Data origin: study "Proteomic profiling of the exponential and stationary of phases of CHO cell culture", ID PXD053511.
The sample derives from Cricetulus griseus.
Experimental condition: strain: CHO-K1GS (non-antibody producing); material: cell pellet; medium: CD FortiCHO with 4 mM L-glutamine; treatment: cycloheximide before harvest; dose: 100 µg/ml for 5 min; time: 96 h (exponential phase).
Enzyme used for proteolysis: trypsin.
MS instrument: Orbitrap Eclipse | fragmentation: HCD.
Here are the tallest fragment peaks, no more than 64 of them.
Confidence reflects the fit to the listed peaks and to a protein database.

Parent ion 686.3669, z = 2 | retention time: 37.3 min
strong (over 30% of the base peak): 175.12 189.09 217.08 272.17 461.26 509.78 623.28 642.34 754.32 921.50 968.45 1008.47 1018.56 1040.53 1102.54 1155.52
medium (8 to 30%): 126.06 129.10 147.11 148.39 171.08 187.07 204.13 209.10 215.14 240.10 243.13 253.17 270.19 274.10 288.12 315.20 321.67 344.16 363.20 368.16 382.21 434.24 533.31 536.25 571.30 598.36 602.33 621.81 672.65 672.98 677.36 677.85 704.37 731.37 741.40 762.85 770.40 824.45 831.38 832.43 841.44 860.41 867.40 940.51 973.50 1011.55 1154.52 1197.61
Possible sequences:
* IRELEEAVAGER [secure, 99%]
Modified residues: none; Monoisotopic mass: 1370.7154 Da; Mass error: +2.8 ppm; Matched intensity: 20%; Cleavages seen: 9 of 11; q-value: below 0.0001; Measured neutral mass: 1370.719 Da; Residues whose order the peaks leave open: I1-R2, G10-E11
Ions assigned:
| m/z | ion |
|---|---|
| 175.12 | y1 |
| 1102.54 | y10 |
| 1197.61 | b11 |
| 253.17 | b2-NH3 |
| 677.85 | precursor-NH3^2 |
| 677.36 | precursor-H2O^2 |
| 602.33 | y6 |
| 860.41 | y8 |
| 731.37 | y7 |
| 973.50 | y9 |
| 940.51 | b8 |
| 1011.55 | b9 |
| 344.16 | y3-NH3 |
| 770.40 | b6 |
| 841.44 | b7 |
| 382.21 | b3-NH3 |
| 270.19 | b2 |